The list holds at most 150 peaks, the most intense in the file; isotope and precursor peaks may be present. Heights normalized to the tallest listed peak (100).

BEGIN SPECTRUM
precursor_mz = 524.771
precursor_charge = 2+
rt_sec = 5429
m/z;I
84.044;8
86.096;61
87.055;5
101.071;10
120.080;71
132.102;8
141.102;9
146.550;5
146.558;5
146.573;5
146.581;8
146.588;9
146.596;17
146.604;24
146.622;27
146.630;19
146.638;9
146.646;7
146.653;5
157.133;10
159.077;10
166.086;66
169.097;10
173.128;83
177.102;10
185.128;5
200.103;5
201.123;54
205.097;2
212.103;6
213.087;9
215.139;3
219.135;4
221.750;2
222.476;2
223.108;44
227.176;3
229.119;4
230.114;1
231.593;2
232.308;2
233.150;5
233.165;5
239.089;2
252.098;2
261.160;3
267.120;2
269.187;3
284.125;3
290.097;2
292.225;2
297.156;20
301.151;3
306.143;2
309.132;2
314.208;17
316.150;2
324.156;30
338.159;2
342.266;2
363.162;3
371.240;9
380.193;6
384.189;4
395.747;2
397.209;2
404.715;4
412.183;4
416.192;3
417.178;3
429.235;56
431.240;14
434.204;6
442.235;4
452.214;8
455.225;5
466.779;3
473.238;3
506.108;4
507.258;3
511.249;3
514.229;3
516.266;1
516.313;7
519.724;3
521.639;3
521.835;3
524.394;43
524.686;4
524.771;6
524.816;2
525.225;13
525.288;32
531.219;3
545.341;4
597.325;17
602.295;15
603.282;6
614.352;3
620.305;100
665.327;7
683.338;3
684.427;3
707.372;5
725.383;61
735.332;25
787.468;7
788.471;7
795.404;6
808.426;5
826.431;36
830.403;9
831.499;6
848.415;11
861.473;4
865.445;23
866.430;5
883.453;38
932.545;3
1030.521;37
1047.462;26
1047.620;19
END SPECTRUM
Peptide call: SLLDPAQTGF, 0.99
Chemical formula: C47H73N11O16
Calculated monoisotopic mass: 1047.5237 Da
Explained intensity: 64%
Protein's organism: Homo sapiens
Neutral mass: 1047.527 Da
Stretches of unproven order: S1-L2, P5-A6
Assignments: 166.086: y1, 223.108: y2, 324.156: y3, 452.214: y4, 620.305: y6, 735.332: y7, 848.415: y8, 201.123: b2, 314.208: b3, 429.235: b4, 597.325: b6, 725.383: b7, 826.431: b8, 883.453: b9, 205.097: y2-H2O, 306.143: y3-H2O, 434.204: y4-H2O, 602.295: y6-H2O, 603.282: y6-NH3, 830.403: y8-H2O, 707.372: b7-H2O, 808.426: b8-H2O, 865.445: b9-H2O, 866.430: b9-NH3, 173.128: a2, 524.771: precursor²⁺, 141.102: int. PA-CO, 159.077: int. TG, 169.097: int. PA, 200.103: int. AQ, 212.103: int. QT-H2O, 213.087: int. DP, 227.176: int. LL, 229.119: int. LD, 230.114: int. QT, 284.125: int. DPA, 297.156: int. PAQ, 301.151: int. AQT, 397.209: int. LDPA, 412.183: int. DPAQ, 455.225: int. PAQTG, 84.044: imm. Q-NH3, 86.096: imm. L/I, 101.071: imm. Q, 120.080: imm. F

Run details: Source organism: Homo sapiens. The sample: run type: fraction series; strain: SK-N-MC expressing HLA-A*02:01; material: cells; health: Ewing sarcoma; treatment: untreated; extract: HLA class I peptides (bb7.2 immunoprecipitation); fraction: 6. The peptides were analyzed without enzymatic digestion. Instrument used: Orbitrap Fusion.